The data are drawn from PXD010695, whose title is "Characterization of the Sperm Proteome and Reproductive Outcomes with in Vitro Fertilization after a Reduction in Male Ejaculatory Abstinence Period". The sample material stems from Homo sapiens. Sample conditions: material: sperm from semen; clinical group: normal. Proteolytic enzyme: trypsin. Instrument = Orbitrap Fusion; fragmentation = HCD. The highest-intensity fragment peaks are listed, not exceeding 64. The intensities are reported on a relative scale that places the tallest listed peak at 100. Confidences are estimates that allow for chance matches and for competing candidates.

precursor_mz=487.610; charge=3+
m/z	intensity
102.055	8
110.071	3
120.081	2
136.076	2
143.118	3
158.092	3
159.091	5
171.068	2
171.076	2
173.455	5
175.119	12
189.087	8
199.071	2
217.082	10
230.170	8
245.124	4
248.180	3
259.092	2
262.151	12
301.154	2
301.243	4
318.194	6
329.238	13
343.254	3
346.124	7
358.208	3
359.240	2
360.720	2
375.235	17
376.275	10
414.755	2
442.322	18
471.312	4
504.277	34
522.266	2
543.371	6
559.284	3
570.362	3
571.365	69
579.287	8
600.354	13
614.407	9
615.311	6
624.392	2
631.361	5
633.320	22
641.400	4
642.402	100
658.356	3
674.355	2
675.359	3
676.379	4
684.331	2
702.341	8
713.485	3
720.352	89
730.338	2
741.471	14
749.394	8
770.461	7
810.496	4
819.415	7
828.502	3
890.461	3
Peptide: (+229.16)-VIEAVSEELSR
Match probability: 0.99
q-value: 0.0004
Organism: Homo sapiens
Precursor neutral mass: 1459.808 Da
Peak identities: b4 (642.402); y6 (720.352); b3 (571.365); y4 (504.277); y5 (633.320); b2 (442.322); y3 (375.235); b5 (741.471); b1 (329.238); y1 (175.119); y2 (262.151); int(SE) (217.082); a4 (614.407); int(SE-CO) (189.087); intact tag (230.170); immonium E (102.055); y6-H2O (702.341); int(SEE) (346.124); y7 (819.415); a3 (543.371); y5-H2O (615.311); a1 (301.243); y2-NH3 (245.124); b6-H2O (810.496); b6 (828.502); y1-NH3 (158.092); y8 (890.461); y3-NH3 (358.208); int(EE) (259.092); b4-H2O (624.392); int(SE-H2O) (199.071)